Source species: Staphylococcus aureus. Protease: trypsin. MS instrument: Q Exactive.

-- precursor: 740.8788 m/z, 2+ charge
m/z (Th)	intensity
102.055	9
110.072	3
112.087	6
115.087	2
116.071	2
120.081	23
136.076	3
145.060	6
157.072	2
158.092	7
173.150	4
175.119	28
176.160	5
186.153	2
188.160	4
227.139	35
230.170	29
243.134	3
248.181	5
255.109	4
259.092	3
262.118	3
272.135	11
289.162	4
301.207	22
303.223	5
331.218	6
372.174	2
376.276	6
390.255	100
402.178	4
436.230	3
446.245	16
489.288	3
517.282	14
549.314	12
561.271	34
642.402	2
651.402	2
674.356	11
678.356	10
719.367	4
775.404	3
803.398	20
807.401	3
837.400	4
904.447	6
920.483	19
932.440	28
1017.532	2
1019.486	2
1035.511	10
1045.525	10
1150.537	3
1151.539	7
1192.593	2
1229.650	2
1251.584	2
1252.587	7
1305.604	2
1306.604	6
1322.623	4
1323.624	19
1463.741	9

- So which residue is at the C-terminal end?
  It is arginine (R).

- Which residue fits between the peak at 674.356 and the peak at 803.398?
  Here the gap is 129.042, a match for glutamate (E) with its residue mass of 129.043.

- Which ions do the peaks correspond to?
  E immonium at 102.055 | R-NH3 immonium at 112.087 | F immonium at 120.081 | y1-NH3 at 158.092 | y1 at 175.119 | cleaved tag at 230.170 | internal-LE at 243.134 | internal-EE at 259.092 | internal-FN at 262.118 | y2-NH3 at 272.135 | y2 at 289.162 | a1 at 303.223 | b1 at 331.218 | internal-LEE at 372.174 | y3 at 436.230 | b2 at 446.245 | y4 at 549.314 | b3 at 561.271 | b4 at 674.356 | y5 at 678.356 | a5 at 775.404 | b5 at 803.398 | y6 at 807.401 | a6 at 904.447 | y7 at 920.483 | b6 at 932.440 | a7 at 1017.532 | y8 at 1035.511 | b7 at 1045.525 | y9 at 1150.537 | b8 at 1192.593

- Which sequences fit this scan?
  [+229.1629]-TDDLEELFNR
Chance of being right: 99%
Not ruled out: none

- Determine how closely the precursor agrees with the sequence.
  m/z calculated: 740.8777. Resulting error: +1.5 ppm.

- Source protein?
  Putative phosphoesterase SAV1015 (SAV1015, Q99V77), residues 89 to 98.

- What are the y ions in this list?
  y1, y2, y3, y4, y5, y6, y7, y8 and y9.

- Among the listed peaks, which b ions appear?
  b1, b2, b3, b4, b5, b6, b7 and b8.